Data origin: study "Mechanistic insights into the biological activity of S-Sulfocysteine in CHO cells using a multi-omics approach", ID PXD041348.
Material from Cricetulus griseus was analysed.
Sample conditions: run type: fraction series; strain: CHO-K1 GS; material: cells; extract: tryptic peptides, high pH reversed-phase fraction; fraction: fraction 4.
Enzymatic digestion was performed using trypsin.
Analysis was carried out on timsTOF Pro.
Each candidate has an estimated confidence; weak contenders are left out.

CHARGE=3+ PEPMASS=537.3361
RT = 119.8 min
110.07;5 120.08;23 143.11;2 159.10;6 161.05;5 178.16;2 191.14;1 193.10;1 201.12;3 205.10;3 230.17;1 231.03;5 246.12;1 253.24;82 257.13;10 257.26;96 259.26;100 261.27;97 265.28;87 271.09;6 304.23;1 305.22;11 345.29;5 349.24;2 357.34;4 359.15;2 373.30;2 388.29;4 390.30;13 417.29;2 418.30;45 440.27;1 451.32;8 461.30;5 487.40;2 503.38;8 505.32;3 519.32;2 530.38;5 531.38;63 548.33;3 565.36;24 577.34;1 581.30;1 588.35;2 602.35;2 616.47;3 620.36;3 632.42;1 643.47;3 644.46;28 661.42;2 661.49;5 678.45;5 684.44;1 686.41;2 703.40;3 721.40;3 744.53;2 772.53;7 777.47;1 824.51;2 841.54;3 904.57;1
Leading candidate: (tmtpro)-IILQC(cam)LNK(tmtpro)
Confidence in the match: confident
Elemental formula: C60[13C]14H130N14[15N]4O18S; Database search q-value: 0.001
Peak labels: whole tag (305.22), a1 (390.30), b1 (418.30), y1 (451.32), a2 (503.38), b2 (531.38), y2-17 (548.33), y2 (565.36), y7-17^2+ (588.35), a3 (616.47), b3 (644.46), y3-17 (661.42), y3 (678.45), a4 (744.53), b4 (772.53)